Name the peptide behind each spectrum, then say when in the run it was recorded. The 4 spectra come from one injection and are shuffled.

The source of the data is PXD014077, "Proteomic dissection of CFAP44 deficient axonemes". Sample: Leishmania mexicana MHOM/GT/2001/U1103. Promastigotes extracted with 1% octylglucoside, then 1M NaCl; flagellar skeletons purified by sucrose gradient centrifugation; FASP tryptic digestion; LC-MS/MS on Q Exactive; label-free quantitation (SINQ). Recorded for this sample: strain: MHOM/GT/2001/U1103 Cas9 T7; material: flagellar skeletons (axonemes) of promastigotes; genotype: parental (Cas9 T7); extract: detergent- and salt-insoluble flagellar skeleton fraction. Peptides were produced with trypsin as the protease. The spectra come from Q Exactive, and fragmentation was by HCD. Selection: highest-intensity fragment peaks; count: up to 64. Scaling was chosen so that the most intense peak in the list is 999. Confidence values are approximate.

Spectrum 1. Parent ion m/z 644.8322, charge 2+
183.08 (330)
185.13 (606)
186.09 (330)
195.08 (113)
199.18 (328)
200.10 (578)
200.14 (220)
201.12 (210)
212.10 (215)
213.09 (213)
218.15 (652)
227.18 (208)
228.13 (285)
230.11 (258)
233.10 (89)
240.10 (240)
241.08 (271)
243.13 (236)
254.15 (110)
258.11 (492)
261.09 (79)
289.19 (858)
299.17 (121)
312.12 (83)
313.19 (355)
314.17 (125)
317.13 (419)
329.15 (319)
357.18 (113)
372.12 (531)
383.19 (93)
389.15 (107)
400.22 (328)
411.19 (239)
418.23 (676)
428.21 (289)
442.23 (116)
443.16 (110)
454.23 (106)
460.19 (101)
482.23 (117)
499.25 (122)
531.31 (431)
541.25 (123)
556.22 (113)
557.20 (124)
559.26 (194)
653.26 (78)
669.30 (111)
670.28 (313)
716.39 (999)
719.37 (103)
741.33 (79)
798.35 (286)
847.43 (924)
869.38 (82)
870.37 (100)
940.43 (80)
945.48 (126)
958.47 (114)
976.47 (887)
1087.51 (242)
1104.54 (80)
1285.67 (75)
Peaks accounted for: 185.13 [b2], 186.09 [int AN], 200.10 [int AQ], 200.14 [y2-H2O], 201.12 [y2-NH3], 218.15 [y2], 228.13 [int NL], 230.11 [int QE-CO], 233.10 [int EM-CO], 240.10 [int QE-H2O], 243.13 [int LE], 258.11 [int QE], 261.09 [int EM], 289.19 [y3], 299.17 [int ANL], 313.19 [b3], 314.17 [int LEA], 317.13 [int MAN], 329.15 [int AQE], 357.18 [int NLE], 389.15 [int QEM], 400.22 [y4-H2O], 418.23 [y4], 428.21 [int ANLE], 442.23 [b4], 460.19 [int AQEM], 531.31 [y5], 716.39 [y7], 847.43 [y8], 958.47 [y9-H2O], 976.47 [y9], 1087.51 [y10-NH3], 1104.54 [y10]
Proposed peptide: IAQEMANLEAAK
Assignment confidence: 98%
Alternatives: none found
Elution time: 35.3 minutes

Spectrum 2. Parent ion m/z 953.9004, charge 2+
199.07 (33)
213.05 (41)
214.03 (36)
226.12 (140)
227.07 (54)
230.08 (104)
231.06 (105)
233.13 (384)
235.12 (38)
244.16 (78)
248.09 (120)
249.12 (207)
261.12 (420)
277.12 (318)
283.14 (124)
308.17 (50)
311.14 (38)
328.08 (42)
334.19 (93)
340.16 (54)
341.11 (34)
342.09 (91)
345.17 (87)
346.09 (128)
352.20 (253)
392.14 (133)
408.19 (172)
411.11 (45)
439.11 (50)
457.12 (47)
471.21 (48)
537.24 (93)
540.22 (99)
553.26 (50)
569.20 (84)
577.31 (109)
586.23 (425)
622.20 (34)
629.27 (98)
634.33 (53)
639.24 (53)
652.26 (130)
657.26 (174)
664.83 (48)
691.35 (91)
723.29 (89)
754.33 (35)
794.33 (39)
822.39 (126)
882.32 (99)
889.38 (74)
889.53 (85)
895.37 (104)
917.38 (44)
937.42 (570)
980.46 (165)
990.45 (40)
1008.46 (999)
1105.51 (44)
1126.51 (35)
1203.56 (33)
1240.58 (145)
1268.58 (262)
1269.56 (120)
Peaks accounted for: 230.08 [y2-H2O], 231.06 [y2-NH3], 248.09 [y2], 283.14 [int PQG], 334.19 [b3-H2O], 340.16 [int PQGG], 346.09 [y3-NH3], 352.20 [b3], 392.14 [int FED], 408.19 [int PYF], 537.24 [int PYFE], 553.26 [b11^2], 577.31 [b5], 586.23 [int PQGGMD], 622.20 [y5-NH3], 634.33 [b6], 652.26 [int PYFED], 691.35 [b7], 822.39 [b8], 882.32 [y7-NH3], 937.42 [b9], 980.46 [a10], 990.45 [b10-H2O], 1008.46 [b10], 1105.51 [b11], 1240.58 [a12], 1268.58 [b12]
Proposed peptide: ITHPQGGMDAPYFEDND
Assignment confidence: 99%
Alternatives: none found
Elution time: 44.3 minutes

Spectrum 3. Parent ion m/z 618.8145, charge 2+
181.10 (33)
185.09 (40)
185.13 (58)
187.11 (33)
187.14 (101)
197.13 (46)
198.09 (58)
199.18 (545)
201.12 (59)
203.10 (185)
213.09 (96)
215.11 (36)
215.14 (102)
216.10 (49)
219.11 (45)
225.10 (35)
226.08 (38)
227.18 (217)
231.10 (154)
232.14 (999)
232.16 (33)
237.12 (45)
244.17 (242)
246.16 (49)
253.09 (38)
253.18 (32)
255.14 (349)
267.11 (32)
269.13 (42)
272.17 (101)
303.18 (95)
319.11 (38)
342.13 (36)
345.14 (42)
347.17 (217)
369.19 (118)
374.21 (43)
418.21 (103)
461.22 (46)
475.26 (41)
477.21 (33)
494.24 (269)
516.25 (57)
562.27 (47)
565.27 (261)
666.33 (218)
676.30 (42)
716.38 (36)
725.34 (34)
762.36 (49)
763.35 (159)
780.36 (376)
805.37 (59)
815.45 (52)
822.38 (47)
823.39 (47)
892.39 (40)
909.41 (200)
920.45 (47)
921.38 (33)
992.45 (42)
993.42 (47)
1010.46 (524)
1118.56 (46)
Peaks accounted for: 187.14 [int LT-CO], 197.13 [int LT-H2O], 198.09 [int NT-H2O], 199.18 [a2], 203.10 [int TE-CO], 213.09 [int TE-H2O], 215.11 [y2-NH3], 215.14 [int LT], 216.10 [int NT], 219.11 [int AF], 227.18 [b2], 231.10 [int TE], 232.14 [y2], 345.14 [int TEN], 347.17 [y3], 477.21 [y4-NH3], 494.24 [y4], 562.27 [y10^2], 565.27 [y5], 666.33 [y6], 762.36 [y7-H2O], 780.36 [y7], 909.41 [y8], 992.45 [y9-H2O], 993.42 [y9-NH3], 1010.46 [y9]
Proposed peptide: LLTENTAFN[+0.9840]GR
Assignment confidence: 99%
Alternatives: none found
Elution time: 37.7 minutes

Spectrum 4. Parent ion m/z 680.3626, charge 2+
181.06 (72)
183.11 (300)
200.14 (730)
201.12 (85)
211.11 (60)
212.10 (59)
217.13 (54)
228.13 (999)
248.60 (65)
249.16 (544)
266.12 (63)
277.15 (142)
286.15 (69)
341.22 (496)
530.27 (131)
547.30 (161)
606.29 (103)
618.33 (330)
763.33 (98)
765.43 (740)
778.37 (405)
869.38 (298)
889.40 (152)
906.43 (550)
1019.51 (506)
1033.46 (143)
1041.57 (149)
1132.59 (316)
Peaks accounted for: 200.14 [a2], 211.11 [b2-NH3], 228.13 [b2], 286.15 [y2-NH3], 341.22 [b3], 530.27 [y4-NH3], 547.30 [y4], 618.33 [y5], 778.37 [y6], 889.40 [y7-NH3], 906.43 [y7], 1019.51 [y8], 1132.59 [y9]
Proposed peptide: NLLIQC[+57.0215]APFQR
Assignment confidence: 99%
Alternatives: none found
Elution time: 54.8 minutes